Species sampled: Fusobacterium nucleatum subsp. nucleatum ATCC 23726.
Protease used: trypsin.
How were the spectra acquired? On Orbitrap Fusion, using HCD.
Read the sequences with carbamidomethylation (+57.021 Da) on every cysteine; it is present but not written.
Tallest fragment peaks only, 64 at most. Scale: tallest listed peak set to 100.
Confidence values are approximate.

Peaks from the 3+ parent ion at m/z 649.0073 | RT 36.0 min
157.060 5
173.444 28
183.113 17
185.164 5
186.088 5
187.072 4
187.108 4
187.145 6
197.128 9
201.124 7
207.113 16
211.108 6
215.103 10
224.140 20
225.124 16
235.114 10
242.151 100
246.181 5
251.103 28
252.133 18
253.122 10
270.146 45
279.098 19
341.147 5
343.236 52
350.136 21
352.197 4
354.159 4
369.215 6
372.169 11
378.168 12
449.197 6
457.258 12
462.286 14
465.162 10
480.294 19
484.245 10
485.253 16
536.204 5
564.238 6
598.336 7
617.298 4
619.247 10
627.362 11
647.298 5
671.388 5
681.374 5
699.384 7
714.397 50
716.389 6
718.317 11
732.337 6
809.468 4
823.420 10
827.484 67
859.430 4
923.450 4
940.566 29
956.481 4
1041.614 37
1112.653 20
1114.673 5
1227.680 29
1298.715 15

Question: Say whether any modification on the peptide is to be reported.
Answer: Yes, as follows: acetylation on the N-terminus.

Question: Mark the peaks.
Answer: 242.151 = a2, 827.484 = y7, 343.236 = y3, 714.397 = y6, 270.146 = b2, 1041.614 = y9, 940.566 = y8, 1227.680 = y11, 251.103 = int. DY-CO, 350.136 = int. DYA, 1112.653 = y10, 279.098 = int. DY, 480.294 = y4, 252.133 = b2-H2O, 183.113 = int. LS-H2O, 485.253 = int. LSFH, 1298.715 = y12, 462.286 = y4-H2O, 378.168 = int. VDY, 627.362 = y5, 372.169 = int. SFH, 484.245 = b4, 215.103 = int. VD, 465.162 = int. DYAD, 253.122 = b2-NH3, 197.128 = int. PV, 201.124 = int. LS, 369.215 = b3, 157.060 = b1, 246.181 = y2, 187.072 = int. AD, 809.468 = y7-H2O, 354.159 = int. SFH-H2O, 187.108 = int. VD-CO

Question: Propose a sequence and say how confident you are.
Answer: (ac)-NIVDYADATILSFHPVK [85%]; other [15%]

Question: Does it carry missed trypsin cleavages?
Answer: Missed sites: 0.

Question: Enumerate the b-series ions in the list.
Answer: b1, b2, b3 and b4.

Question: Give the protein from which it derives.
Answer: UDP-4-keto-6-deoxy-N-acetylglucosamine 4-aminotransferase (pseC, D5RFF7), residues 168 to 184.

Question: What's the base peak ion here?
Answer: The ion observed at m/z 242.151 is a2. It represents the first 2 residues (NI), charge 1+, minus CO.